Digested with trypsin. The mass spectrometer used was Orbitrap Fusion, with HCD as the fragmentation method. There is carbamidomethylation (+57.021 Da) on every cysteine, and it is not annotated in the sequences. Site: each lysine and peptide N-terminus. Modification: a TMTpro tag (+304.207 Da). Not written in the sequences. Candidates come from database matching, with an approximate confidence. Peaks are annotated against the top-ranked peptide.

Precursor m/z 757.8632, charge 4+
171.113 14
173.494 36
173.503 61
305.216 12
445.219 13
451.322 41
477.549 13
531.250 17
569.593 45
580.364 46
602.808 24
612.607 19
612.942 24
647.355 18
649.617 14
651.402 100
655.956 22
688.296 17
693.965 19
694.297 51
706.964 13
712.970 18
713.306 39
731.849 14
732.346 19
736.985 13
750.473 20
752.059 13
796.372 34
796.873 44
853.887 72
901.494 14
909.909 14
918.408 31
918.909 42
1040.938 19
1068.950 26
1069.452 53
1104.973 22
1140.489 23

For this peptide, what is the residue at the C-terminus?
Lysine (K)

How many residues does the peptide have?
21 residues.

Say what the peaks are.
- 171.113: internal AV
- 305.216: tag ion
- 445.219: b8+++
- 451.322: y1
- 531.250: b10+++
- 569.593: b11+++
- 580.364: y2
- 602.808: b7++
- 612.607: b12+++
- 612.942: b12+++ 13C
- 651.402: y3
- 693.965: b14+++
- 712.970: b15+++
- 713.306: b15+++ 13C
- 731.849: b9++
- 732.346: b9++ 13C
- 750.473: y4
- 796.372: b10++
- 796.873: b10++ 13C
- 853.887: b11++
- 918.408: b12++
- 918.909: b12++ 13C
- 1068.950: b15++
- 1069.452: b15++ 13C

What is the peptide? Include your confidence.
GRQEHYEEEEDEEDGAAVAEK
Match probability: 99%

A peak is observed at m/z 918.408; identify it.
m/z 918.408 represents b12++, namely the first 12 residues (GRQEHYEEEEDE), charge 2+.

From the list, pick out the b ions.
b7, b8, b9, b10, b11, b12, b14 and b15.